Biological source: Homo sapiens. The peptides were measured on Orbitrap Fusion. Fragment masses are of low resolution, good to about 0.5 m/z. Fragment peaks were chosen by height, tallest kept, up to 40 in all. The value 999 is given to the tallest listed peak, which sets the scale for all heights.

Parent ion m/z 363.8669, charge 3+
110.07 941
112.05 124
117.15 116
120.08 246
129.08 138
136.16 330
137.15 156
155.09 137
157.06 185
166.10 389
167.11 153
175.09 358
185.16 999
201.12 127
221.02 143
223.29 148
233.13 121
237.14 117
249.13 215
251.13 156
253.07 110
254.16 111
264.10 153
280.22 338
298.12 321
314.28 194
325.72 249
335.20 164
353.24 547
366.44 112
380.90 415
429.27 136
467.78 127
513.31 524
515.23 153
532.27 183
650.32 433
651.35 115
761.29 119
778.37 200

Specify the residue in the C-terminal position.
Arginine, symbol R.

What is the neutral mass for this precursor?
It is 1088.579 Da, since (m/z − 1.00728) × 3 gives that value.

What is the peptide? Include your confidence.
{"VLVQHC[+57.0215]PAR[+10.0083]": "99%"}

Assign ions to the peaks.
ion	m/z
y1	185.16
y3	353.24
y4	513.31
y5	650.32
y5²⁺	325.72
y6	778.37
y3-H2O	335.20
b5-H2O²⁺	280.22
imm H	110.07
y5 isotope	651.35